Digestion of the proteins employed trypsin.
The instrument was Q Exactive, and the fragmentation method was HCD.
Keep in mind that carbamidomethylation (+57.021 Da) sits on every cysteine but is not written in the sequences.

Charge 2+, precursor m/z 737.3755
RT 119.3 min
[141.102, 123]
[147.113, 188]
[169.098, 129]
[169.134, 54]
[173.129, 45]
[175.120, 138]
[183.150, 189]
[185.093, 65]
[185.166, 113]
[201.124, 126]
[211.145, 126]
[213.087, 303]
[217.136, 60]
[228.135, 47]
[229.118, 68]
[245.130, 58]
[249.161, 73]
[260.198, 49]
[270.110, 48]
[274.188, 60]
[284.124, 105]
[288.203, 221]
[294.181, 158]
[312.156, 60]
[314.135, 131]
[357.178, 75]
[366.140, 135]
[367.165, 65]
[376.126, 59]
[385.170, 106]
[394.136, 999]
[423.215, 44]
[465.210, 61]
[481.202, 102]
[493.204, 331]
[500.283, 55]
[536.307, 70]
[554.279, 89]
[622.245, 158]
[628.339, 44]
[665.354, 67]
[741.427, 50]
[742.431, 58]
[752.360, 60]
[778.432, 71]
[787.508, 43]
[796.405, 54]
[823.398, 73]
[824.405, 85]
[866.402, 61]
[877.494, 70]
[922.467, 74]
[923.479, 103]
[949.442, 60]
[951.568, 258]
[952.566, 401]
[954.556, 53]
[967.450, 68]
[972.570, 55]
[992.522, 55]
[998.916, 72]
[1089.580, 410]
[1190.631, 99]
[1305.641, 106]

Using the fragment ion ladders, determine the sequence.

The precursor has m/z 737.3755 and charge 2+, which gives a neutral mass of 1472.736 Da.

y-ion series, C-terminus onward, starting at 19.018 (water plus a proton):
y1 147.113: +128.095 = K
y2 294.181: +147.068 = F
y4 536.307: +242.126 = a gap that may be E + L/I, or K + N (this step gives no order)
y5 665.354: +129.047 = E
y6 778.432: +113.078 = L/I
y7 877.494: +99.062 = V
y8 992.522: +115.028 = D
y9 1089.580: +97.058 = P
y10 1190.631: +101.051 = T
y11 1305.641: +115.010 = possibly D
Going from the last y ion to the whole peptide (MH+): 168.10 = a gap that may be A + P (this step gives no order)

From a start of one proton (1.007), the b ions read from the N-terminal end:
b2 169.098: +168.091 = a gap that may be A + P (this step gives no order)
b3 284.124: +115.026 = possibly D
b4 385.170: +101.046 = T

Result: [168.091][115.026]TPDVLE[242.126]FK, incomplete where a mass is shown. L is written for L/I.

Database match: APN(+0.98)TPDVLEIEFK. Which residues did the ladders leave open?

Gap 168.091 -> AP (168.090)
Gap 115.026 -> N(+0.98) (115.027)
Gap 242.126 -> IE (242.127)
Its calculated mass is 1472.740 Da, and the precursor gives 1472.736.

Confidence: 99%
Peaks accounted for:
m/z 1089.580: y9
m/z 147.113: y1
m/z 294.181: y2
m/z 314.135: internal PN(+0.98)T
m/z 169.098: b2
m/z 141.102: a2
m/z 1305.641: y11
m/z 385.170: b4
m/z 284.124: b3
m/z 1190.631: y10
m/z 554.279: internal PDVLE
m/z 357.178: a4
m/z 778.432: y6
m/z 877.494: y7
m/z 536.307: y4
m/z 665.354: y5
m/z 367.165: b4-18
m/z 312.156: internal PDV
m/z 992.522: y8